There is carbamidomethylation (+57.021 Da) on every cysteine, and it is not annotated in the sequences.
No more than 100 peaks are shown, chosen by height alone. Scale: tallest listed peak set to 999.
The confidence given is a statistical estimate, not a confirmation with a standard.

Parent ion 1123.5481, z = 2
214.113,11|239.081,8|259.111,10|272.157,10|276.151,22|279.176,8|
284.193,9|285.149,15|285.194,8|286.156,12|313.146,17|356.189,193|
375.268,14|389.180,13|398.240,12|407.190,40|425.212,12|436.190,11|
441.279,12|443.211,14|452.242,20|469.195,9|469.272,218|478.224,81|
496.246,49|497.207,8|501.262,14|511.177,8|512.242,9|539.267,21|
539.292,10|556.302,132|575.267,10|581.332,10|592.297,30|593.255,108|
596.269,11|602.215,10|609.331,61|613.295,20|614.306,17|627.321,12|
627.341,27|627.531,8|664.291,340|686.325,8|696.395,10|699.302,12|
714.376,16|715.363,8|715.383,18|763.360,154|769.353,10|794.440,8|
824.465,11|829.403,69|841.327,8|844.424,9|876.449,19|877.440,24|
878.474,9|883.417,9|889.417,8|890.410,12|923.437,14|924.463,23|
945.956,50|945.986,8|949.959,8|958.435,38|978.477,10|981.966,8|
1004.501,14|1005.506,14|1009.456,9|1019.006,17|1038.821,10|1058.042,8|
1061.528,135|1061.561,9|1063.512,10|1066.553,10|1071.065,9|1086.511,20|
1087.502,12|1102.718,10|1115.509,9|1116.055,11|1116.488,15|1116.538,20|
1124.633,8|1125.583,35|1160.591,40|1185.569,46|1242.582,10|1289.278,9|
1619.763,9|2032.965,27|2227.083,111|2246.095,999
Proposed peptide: NVAAISASDEQVGQLVADAMEK
Reliability: confident
PTMs: none
Chemical formula: C93H156N26O36S
Theoretical neutral mass: 2245.0896 Da
Mass error: -3.6 ppm
Matched intensity: 51%
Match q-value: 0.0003
Specificity: one end was not made by the enzyme
Marked peaks: {"276.151": "y2", "407.190": "y3", "478.224": "y4", "593.255": "y5", "664.291": "y6", "763.360": "y7", "876.449": "y8", "1004.501": "y9", "1061.528": "y10", "1160.591": "y11", "1619.763": "y15", "889.417": "y17++", "945.956": "y18++", "2032.965": "y20", "214.113": "b2", "285.149": "b3", "356.189": "b4", "469.272": "b5", "556.302": "b6", "627.341": "b7", "714.376": "b8", "829.403": "b9", "958.435": "b10", "1086.511": "b11", "1185.569": "b12", "1242.582": "b13", "389.180": "y3-H2O", "452.242": "b5-NH3", "609.331": "b7-H2O", "441.279": "a5", "272.157": "int. AIS", "284.193": "int. LVA", "398.240": "int. VGQL", "1005.506": "y9 isotope"}

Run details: The digesting enzyme was trypsin.